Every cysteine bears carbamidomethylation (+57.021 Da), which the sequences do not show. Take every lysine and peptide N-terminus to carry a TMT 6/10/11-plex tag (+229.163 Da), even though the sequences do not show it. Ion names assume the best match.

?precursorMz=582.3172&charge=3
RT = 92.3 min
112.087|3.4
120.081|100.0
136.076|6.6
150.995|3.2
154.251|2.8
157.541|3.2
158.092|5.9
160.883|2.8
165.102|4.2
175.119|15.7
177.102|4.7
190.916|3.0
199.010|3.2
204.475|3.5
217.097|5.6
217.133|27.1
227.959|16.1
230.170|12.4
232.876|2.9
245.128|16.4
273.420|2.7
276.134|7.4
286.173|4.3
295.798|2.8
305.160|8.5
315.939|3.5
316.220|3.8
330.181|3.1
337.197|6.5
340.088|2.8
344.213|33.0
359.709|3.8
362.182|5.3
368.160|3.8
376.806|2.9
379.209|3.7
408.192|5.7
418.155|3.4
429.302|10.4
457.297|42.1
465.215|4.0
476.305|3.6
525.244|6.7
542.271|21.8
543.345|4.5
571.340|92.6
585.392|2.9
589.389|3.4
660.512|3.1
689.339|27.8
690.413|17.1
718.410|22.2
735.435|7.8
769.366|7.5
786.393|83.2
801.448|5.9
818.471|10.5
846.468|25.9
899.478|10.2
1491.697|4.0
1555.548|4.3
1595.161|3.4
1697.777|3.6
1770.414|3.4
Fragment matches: 175.119 -> y1+; 379.209 -> y3+; 542.271 -> y4+; 689.339 -> y5+; 786.393 -> y6+; 899.478 -> y7+; 344.213 -> b1+; 457.297 -> b2+; 571.340 -> b3+; 718.410 -> b4+; 846.468 -> b5+; 158.092 -> y1-NH3+; 305.160 -> y2-NH3+; 362.182 -> y3-NH3+; 525.244 -> y4-NH3+; 769.366 -> y6-NH3+; 316.220 -> a1+; 429.302 -> a2+; 543.345 -> a3+; 690.413 -> a4+; 818.471 -> a5+; 217.133 -> internal-PF-CO; 245.128 -> internal-PF; 276.134 -> internal-FQ; 368.160 -> internal-FYG; 408.192 -> internal-PFY; 465.215 -> internal-PFYG; 112.087 -> imm R-NH3; 120.081 -> imm F; 136.076 -> imm Y; 230.170 -> intact tag
Best candidate: NLNFQLPFYGFR
ID confidence: 99%
Theoretical neutral mass: 1743.9300 Da | Error: -0.1 ppm | Matched intensity: 83% | From protein: Protein mesh (mesh, Q0KHY3) | Location: 195-206 | Organism: Drosophila melanogaster | Neutral mass: 1743.930 Da

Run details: The analysed material came from Drosophila melanogaster. Sample conditions: material: embryos; time: 18-24 h after egg laying; extract: anti-HA immunoprecipitation; mixed conditions: BRWD3-HA IP and Oregon-R control IP, 3 replicates each. Proteins were proteolysed with trypsin. For these measurements the instrument was Orbitrap Fusion and fragmentation was done by HCD.